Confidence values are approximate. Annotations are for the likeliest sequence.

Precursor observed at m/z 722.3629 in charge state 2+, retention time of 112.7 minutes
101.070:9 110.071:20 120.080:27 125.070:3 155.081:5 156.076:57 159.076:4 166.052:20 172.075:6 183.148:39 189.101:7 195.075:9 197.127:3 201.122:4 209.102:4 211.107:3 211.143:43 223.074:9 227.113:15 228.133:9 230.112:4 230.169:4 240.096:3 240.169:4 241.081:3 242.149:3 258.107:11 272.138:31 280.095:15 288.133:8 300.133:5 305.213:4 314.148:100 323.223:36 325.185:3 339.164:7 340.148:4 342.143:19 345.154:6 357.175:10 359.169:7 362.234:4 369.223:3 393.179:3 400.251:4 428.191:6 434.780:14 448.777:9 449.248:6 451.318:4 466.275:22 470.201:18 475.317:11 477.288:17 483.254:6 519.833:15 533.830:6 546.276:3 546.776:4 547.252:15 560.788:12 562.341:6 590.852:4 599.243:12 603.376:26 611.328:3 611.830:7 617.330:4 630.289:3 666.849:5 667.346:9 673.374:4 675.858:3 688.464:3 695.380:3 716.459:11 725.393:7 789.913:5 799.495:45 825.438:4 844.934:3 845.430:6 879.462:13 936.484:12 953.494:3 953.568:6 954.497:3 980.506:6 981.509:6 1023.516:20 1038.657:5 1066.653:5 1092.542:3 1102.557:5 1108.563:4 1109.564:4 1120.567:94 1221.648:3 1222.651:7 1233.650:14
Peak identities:
* 166.052 = y1 +M(+15.99)
* 223.074 = y2 +G
* 280.095 = y3 +G
* 393.179 = y4 +I
* 547.252 = y6 +PG
* 362.234 = b1 +(+304.21)-G
* 475.317 = b2 +L
* 603.376 = b3 +Q
* 716.459 = b4 +L
* 1221.648 = b9
* 159.076 = y2-CH4SO
* 483.254 = y6-CH4SO
* 630.289 = y7-H3PO4
* 799.495 = b5-H3PO4
* 879.462 = b5-H2O
* 953.568 = b7-H3PO4
* 1066.653 = b8-H3PO4
* 688.464 = a4
* 673.374 = p-H3PO4^2
* 101.070 = Q immonium
* 305.213 = whole tag
Candidate: (+304.21)-GLQLT(+79.97)PGIGGM(+15.99) (confidence 99%)
Molecular formula: C53[13C]7H104N13[15N]2O21PS
Error: -3.6 ppm
Cleavages seen: 9 of 10
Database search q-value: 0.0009
Termini: one end was not made by the enzyme

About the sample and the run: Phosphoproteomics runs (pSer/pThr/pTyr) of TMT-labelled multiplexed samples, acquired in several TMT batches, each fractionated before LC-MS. Sample conditions: fraction: 1. Peptides were generated by digestion with trypsin. The fragmentation method was HCD.